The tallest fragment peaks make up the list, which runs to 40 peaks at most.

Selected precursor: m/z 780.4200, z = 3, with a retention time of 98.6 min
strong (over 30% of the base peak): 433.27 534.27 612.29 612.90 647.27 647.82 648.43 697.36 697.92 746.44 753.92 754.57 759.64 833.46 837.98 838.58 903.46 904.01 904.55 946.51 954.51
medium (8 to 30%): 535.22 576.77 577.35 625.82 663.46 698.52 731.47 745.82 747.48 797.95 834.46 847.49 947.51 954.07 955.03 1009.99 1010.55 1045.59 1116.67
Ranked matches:
  (+304.21)-LAADYEAGGAAVISVLTEER [90%]
Chemical formula: C96[13C]7H168N24[15N]2O35 | Monoisotopic mass: 2338.2341 Da | Matched intensity: 57% | Bonds covered: 10 of 19 | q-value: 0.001 | Protein's organism: Streptomyces formicae | Specificity: one end was not made by the enzyme | Order not shown by the fragments: L1-Y5, E6-G9, E18-R20
Explained peaks:
838.58	b(5)
534.27	y(4)
647.82	b(11)++
697.36	b(12)++
903.46	b(16)++
753.92	b(13)++
837.98	b(15)-H2O++
833.46	y(7)
946.51	y(8)
612.29	b(10)++
647.27	y(5)
954.51	b(17)++
746.44	y(6)
433.27	y(3)
535.22	y(4) 13C
947.51	y(8) 13C
834.46	y(7) 13C
576.77	b(9)++
1045.59	y(9)
747.48	y(6) 13C
1116.67	y(10)
1010.55	a(7)

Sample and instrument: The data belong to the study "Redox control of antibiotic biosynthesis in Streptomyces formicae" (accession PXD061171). The sample was taken from Streptomyces formicae. Sample details: material: whole-cell biomass; medium: SFM agar; time: 5 days growth. Digestion enzyme: trypsin. Fragmentation: CID; instrument: Orbitrap Eclipse. Expect fragment mass errors of up to 0.5 m/z.